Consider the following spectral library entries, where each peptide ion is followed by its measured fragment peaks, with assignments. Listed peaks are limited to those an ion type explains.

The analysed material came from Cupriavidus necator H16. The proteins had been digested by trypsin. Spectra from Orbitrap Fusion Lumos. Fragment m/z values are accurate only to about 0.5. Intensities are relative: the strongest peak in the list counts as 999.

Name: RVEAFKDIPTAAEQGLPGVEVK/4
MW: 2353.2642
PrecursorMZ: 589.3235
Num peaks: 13
246.07 68 y2
314.57 241 y6^2
375.05 66 y3
474.25 55 y4
531.21 60 y5
614.71 186 b11^2
628.27 999 y6
714.77 118 b13^2
798.33 156 y8
807.75 163 b15^2
909.41 82 y9-17
959.38 53 b8
1055.46 63 y10
Conf.: high

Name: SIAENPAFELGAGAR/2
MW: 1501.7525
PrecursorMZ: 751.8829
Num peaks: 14
173.03 222 a2
201.02 360 b2
303.04 253 y3
431.11 99 y5
494.64 288 y10^2
544.33 166 y6
616.35 159 y12^2
673.23 309 y7
674.30 117 y7 13C
820.36 118 y8
988.38 999 y10
989.45 175 y10 13C
1102.58 185 y11
1231.48 111 y12
Conf.: high

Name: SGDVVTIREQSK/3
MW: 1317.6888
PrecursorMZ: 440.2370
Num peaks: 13
130.00 246 y1-17
145.06 359 b2
232.02 508 a3
233.99 210 y2
259.89 217 b3
327.76 999 b7-18^2
380.98 201 y6^2
431.10 360 y7^2
480.62 528 y8^2
616.36 727 y11^2
760.36 322 y6
861.33 252 y7
960.30 280 y8
Conf.: high

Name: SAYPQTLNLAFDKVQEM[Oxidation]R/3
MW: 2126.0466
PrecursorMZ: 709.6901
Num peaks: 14
156.93 152 y1-18
226.03 229 y3^2
322.02 237 y2 or b3
579.16 143 y4
602.81 999 y15^3
657.29 307 y16^3
678.15 175 y5
680.77 128 y17^3
791.31 553 y13^2
854.74 155 y14^2
903.31 752 y15^2 or b16^2
921.28 124 y7
1068.35 224 y8
1252.57 113 y10
Conf.: high